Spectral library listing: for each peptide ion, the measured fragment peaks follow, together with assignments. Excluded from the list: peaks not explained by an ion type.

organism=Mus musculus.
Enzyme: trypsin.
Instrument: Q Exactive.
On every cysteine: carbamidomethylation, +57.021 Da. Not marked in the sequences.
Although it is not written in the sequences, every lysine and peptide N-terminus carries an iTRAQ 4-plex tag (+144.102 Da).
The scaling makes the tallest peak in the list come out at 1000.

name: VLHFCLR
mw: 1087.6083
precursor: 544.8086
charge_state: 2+
MZ: [110.071, 120.081, 145.108, 158.092, 175.119, 216.182, 244.177, 271.176, 288.203, 357.262, 366.683, 466.327, 494.321, 578.272, 595.299, 715.332, 732.358, 845.442]
intensity: [407, 238, 766, 231, 1000, 191, 319, 136, 218, 145, 88, 157, 176, 135, 532, 124, 665, 801]
assignment: ["imm. H", "imm. F", "cleaved tag", "y1-NH3", "y1", "a1", "b1", "y2-NH3", "y2", "b2", "y5(2+)", "a3", "b3", "y4-NH3", "y4", "y5-NH3", "y5", "y6"]
P(correct): 95%

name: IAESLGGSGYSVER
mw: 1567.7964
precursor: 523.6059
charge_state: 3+
MZ: [136.076, 145.108, 158.093, 175.119, 230.198, 251.102, 258.193, 287.135, 304.161, 329.230, 403.229, 430.278, 458.274, 490.262, 517.311, 527.294, 545.305, 640.379, 653.325, 658.390, 710.347, 715.411, 772.435, 797.380, 854.401, 893.411, 911.422]
intensity: [868, 472, 85, 680, 83, 125, 224, 115, 139, 107, 207, 79, 425, 1000, 85, 725, 951, 186, 434, 127, 642, 131, 130, 173, 176, 212, 399]
assignment: ["imm. Y", "cleaved tag", "y1-NH3", "y1", "a1", "int. YS", "b1", "y2-NH3", "y2", "b2", "y3", "a3", "b3", "y4", "a4", "b4-H2O", "b4", "b5-H2O", "y5", "b5", "y6", "b6", "b7", "y7", "y8", "y9-H2O", "y9"]
P(correct): 99%

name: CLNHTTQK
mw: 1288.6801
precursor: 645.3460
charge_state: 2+
MZ: [110.071, 145.109, 239.114, 252.109, 277.145, 291.215, 305.140, 390.229, 401.264, 402.246, 418.224, 419.274, 502.312, 504.272, 520.321, 532.267, 603.357, 621.369, 636.344, 636.837, 641.331, 669.327, 740.420, 742.378, 758.427, 770.376, 853.412, 872.473, 985.554, 999.480]
intensity: [217, 549, 72, 118, 560, 990, 1000, 87, 124, 337, 191, 296, 69, 122, 797, 858, 130, 930, 118, 266, 316, 252, 165, 54, 503, 75, 71, 274, 250, 74]
assignment: ["imm. H", "cleaved tag", "int. HT", "int. NH", "a1", "y1", "b1", "a2", "y2-H2O", "y2-NH3", "b2", "y2", "y3-H2O", "a3", "y3", "b3", "y4-H2O", "y4", "p-H2O(2+)", "p-NH3(2+)", "a4", "b4", "y5-H2O", "a5", "y5", "b5", "b6-H2O", "y6", "y7", "b7"]
P(correct): 99%